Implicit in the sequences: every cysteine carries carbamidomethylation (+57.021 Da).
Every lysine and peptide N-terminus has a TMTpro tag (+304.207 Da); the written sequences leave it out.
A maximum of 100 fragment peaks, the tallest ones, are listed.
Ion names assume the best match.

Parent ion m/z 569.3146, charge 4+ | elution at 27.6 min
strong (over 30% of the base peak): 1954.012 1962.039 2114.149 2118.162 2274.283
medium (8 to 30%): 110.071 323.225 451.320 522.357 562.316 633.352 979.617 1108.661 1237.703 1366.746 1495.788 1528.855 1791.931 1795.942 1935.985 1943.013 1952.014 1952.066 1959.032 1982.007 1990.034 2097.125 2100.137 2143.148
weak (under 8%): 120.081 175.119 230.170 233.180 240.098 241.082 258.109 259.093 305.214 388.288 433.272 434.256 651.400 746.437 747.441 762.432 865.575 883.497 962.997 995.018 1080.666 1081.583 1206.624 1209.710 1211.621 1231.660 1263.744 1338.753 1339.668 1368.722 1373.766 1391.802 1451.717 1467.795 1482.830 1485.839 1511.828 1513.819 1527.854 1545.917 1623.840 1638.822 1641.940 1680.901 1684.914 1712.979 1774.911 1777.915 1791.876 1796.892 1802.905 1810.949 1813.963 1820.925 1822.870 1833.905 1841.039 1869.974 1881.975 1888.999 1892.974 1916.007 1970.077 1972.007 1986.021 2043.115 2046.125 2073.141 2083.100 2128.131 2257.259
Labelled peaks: 451.32 (y1+ +K), 522.36 (y2+ +A), 651.40 (y3+ +E), 433.27 (b1+ +Q), 865.58 (b2+ +K), 979.62 (b3+ +N), 1108.66 (b4+ +E), 1237.70 (b5+ +E), 1366.75 (b6+ +E), 1495.79 (b7+ +E), 1623.84 (b8+ +Q), 762.43 (y4-NH3+), 1080.67 (a4+), 1209.71 (a5+), 1338.75 (a6+), 1467.80 (a7+), 305.21 (cleaved tag)
Match: QKNEEEEQEAK [90%]
PTMs: only the fixed ones; Calculated mass: 2273.2321 Da; Error: -1.2 ppm; Intensity explained: 15%; Bond coverage: 10 of 10; Protein match: Phosphatase and actin regulator 2 (Phactr2, P62025); Protein positions: 473-483; Observed mass: 2273.229 Da; Stretches of unproven order: none

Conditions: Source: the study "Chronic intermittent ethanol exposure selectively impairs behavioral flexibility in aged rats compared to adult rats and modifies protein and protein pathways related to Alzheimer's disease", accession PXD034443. The sample analysed here came from Rattus norvegicus. The sample: material: hippocampus; time: aged (70 weeks old at start); tmt mix: ethanol gavage and water gavage rats; fraction: 18. Proteins were proteolysed with trypsin. These spectra were measured on Q Exactive HF.